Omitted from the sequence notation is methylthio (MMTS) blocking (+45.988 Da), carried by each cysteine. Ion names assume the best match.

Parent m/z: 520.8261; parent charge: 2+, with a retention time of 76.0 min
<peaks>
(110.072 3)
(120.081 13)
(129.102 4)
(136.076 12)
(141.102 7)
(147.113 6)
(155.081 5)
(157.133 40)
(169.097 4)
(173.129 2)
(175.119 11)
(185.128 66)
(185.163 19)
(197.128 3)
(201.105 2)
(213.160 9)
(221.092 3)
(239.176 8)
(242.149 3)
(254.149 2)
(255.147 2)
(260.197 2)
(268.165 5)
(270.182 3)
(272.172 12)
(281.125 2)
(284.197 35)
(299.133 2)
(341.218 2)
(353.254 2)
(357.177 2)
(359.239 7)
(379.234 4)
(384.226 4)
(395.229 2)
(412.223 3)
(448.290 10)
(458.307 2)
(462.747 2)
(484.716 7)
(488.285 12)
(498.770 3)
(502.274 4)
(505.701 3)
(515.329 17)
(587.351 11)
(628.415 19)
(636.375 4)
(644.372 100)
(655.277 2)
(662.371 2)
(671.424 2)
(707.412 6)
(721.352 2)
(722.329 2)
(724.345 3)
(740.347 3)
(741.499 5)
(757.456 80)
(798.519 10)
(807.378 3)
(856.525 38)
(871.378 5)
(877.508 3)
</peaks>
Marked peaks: 644.372: y6 | 757.456: y7 | 185.128: b2 | 157.133: a2 | 856.525: y8 | 284.197: b3 | 185.163: int. LV-CO | 488.285: y4 | 175.119: y1 | 587.351: y5 | 213.160: int. LV | 359.239: y3 | 379.234: y7++ | 270.182: int. VLG | 357.177: int. GVEA
Matches:
#1 ALVLGVEAIR [very high, 99%]
PTMs: none | Formula: C47H85N13O13 | Bonds covered: 7 of 9 | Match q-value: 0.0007 | Precursor neutral mass: 1039.638 Da | Order not fixed by the main ion series: A1-L2, A8-I9
Likely co-fragmented peptide: SGPGLIGLGIR, charge 2, m/z 520.32; its peaks: 299.133: b4 | 458.307: y4 | 515.329: y5 | 628.415: y6 | 741.499: y7 | 798.519: y8

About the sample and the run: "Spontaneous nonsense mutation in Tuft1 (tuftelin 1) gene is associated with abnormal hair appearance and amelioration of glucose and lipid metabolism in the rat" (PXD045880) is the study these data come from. The sample was obtained from Rattus norvegicus. Sample details: strain: BXH6 recombinant inbred; material: liver; genotype: Tuft1 nonsense mutant. Digestion: trypsin. The peptide ions were fragmented by HCD; the mass spectrometer was Orbitrap Exploris 480.